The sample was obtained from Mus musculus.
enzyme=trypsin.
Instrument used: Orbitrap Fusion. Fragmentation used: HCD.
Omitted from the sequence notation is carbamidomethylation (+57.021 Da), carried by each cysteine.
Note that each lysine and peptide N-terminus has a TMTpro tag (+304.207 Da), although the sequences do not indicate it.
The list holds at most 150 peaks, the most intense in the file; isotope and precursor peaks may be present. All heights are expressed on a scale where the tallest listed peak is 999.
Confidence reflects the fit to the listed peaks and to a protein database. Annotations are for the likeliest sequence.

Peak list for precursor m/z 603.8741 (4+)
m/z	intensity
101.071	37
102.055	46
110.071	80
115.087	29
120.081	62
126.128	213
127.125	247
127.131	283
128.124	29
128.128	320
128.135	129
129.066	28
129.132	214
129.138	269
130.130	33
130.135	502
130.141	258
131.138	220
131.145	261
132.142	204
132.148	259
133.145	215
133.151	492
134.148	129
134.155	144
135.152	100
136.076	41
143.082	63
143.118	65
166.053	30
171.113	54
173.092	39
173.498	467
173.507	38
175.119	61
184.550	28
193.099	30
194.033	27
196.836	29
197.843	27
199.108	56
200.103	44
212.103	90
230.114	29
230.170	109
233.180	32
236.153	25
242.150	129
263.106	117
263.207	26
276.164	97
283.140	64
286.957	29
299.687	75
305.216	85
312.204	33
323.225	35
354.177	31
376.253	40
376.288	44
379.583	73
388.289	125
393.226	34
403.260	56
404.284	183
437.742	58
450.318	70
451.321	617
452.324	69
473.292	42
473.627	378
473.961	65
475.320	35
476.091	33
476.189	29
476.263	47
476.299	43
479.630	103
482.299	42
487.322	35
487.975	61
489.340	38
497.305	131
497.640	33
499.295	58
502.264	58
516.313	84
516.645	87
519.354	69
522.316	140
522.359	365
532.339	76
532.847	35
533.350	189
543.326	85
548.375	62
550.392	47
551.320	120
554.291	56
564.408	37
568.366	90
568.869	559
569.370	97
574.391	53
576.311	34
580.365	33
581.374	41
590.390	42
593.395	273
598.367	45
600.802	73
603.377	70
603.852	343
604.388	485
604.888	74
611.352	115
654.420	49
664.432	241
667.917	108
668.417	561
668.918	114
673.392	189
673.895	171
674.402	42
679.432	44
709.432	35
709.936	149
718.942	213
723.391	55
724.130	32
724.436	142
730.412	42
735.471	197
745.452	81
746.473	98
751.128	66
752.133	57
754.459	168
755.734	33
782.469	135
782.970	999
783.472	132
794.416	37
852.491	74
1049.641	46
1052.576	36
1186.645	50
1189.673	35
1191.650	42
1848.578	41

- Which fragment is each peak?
  * 451.321 = y1 +K
* 522.359 = y2 +A
* 593.395 = y3 +A
* 664.432 = y4 +A
* 735.471 = y5 +A
* 533.350 = b5 2+
* 568.869 = b6 2+ +A
* 668.417 = b8 2+ +AQ
* 718.942 = b9 2+ +T
* 754.459 = b10 2+ +A
* 782.970 = b11 2+ +G
* 709.936 = b9-H2O 2+
* 745.452 = b10-H2O 2+
* 115.087 = internal AA-CO
* 129.066 = internal AG
* 143.082 = internal AA
* 143.118 = internal GI-CO
* 171.113 = internal GI
* 173.092 = internal TA
* 200.103 = internal AQ
* 212.103 = internal QT-H2O
* 230.114 = internal QT
* 242.150 = internal GIA
* 101.071 = imm Q
* 305.216 = cleaved tag
* 126.128 = reporter
* 127.125 = reporter
* 127.131 = reporter
* 128.124 = reporter
* 128.128 = reporter
* 128.135 = reporter
* 129.132 = reporter
* 129.138 = reporter
* 130.130 = reporter
* 130.135 = reporter
* 130.141 = reporter
* 131.138 = reporter
* 131.145 = reporter
* 132.142 = reporter
* 132.148 = reporter
* 133.145 = reporter
* 133.151 = reporter
* 134.148 = reporter
* 134.155 = reporter
* 135.152 = reporter
* 452.324 = y1 13C
* 569.370 = b6 2+ 13C
* 668.918 = b8 2+ 13C
* 783.472 = b11 2+ 13C

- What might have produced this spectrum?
  #1 KGTGIAAQTAGIAAAAK - 0.99